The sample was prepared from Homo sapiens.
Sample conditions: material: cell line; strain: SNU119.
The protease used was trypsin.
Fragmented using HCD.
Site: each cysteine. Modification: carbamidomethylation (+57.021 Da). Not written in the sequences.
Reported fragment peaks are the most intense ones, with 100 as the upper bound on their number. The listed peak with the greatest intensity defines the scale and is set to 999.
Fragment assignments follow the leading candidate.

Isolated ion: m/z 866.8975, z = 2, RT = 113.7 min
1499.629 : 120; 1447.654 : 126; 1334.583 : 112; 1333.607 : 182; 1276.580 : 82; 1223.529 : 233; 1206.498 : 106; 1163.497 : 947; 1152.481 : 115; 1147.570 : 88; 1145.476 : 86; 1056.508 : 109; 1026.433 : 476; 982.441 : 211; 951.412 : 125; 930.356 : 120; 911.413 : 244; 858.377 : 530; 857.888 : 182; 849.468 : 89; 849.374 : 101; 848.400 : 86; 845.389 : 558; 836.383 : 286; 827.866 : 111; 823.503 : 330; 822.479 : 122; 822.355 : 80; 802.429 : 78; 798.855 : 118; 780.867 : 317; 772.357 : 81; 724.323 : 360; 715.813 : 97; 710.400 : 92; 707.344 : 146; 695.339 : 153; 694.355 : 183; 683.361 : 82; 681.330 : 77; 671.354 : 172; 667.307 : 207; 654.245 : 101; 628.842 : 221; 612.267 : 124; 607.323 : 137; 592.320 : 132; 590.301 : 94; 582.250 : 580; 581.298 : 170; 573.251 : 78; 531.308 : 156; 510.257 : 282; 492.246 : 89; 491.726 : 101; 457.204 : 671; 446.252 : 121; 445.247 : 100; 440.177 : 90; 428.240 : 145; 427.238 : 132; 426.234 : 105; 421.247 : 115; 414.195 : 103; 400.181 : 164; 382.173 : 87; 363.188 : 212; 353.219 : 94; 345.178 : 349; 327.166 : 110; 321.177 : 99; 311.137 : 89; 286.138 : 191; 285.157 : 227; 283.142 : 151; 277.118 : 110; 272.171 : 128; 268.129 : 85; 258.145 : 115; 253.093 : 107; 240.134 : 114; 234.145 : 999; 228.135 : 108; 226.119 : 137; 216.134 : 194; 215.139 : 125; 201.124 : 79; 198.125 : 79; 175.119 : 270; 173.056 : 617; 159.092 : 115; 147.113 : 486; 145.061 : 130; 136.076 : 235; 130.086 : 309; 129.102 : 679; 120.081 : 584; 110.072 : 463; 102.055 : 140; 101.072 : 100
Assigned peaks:
- 102.06: imm(E)
- 110.07: imm(H)
- 120.08: imm(F)
- 129.10: y(1)-H2O
- 130.09: y(1)-NH3
- 145.06: a(1)
- 147.11: y(1)
- 173.06: b(1)
- 216.13: y(2)-H2O
- 228.14: IN internal
- 234.15: y(2)
- 253.09: HD internal
- 258.15: a(2)
- 268.13: b(2)-H2O
- 277.12: FE internal
- 285.16: ING internal
- 286.14: b(2)
- 345.18: y(3)-H2O
- 363.19: y(3)
- 382.17: b(3)-H2O
- 400.18: b(3)
- 440.18: b(4)-NH3
- 457.20: b(4)
- 492.25: y(4)-H2O
- 510.26: y(4)
- 573.25: y(10)-H2O 2+
- 581.30: y(5)
- 582.25: y(10) 2+
- 612.27: b(11) 2+
- 667.31: y(12) 2+
- 695.34: y(6)
- 707.34: b(6)
- 715.81: y(13)-NH3 2+
- 724.32: y(13) 2+
- 772.36: y(14)-NH3 2+
- 780.87: y(14) 2+
- 857.89: prec-H2O 2+
- 858.38: prec-NH3 2+
- 911.41: y(8)
- 951.41: b(8)
- 1026.43: y(9)
- 1145.48: y(10)-H2O
- 1152.48: b(10)
- 1163.50: y(10)
- 1206.50: b(11)-NH3
- 1223.53: b(11)
- 1276.58: y(11)
- 1333.61: y(12)
- 1447.65: y(13)
- 1499.63: b(13)
Rank 1: (+43.01)-EINGIHDESNAFESK
Confidence in the match: very high
Modified residues: carbamylation on the N-terminus
Formula: C72H109N21O29
Precursor mass error: +6.0 ppm
Share of listed intensity explained: 66%
From protein: LIM domain only protein 7 (LMO7, Q8WWI1)
Residues: 1169-1183
Taxon: Homo sapiens
Precursor neutral mass: 1731.780 Da
Order taken from the database: none